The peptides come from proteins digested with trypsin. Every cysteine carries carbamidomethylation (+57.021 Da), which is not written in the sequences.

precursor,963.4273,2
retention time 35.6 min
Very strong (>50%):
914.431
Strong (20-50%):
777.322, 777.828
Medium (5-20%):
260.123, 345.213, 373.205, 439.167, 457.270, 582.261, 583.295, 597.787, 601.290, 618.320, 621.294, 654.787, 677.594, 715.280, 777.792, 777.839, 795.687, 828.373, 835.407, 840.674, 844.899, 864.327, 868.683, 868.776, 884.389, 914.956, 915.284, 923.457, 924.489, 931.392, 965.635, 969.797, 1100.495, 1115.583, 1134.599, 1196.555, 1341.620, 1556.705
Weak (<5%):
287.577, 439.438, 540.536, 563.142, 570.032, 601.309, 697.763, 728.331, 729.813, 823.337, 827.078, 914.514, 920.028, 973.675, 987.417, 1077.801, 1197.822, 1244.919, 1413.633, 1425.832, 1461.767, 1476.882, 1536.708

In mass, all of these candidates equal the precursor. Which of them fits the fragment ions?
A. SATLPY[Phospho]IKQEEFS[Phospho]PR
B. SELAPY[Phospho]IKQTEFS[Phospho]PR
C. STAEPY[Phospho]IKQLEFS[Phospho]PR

Option A: SATLPY[Phospho]IKQEEFS[Phospho]PR. Looking at matched b and y ions, we get 6 for A, 2 for B and 4 for C.

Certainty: high
Fragment annotation: {"914.431": "p-H3PO4^2+", "777.828": "y11^2+ 13C", "777.322": "y11^2+", "260.123": "b3", "439.167": "y3", "373.205": "b4", "884.389": "y13^2+", "715.280": "y5", "345.213": "a4", "835.407": "y13-H3PO4^2+", "1556.705": "b13-H3PO4", "1115.583": "y9-H3PO4", "728.331": "y11-H3PO4^2+"}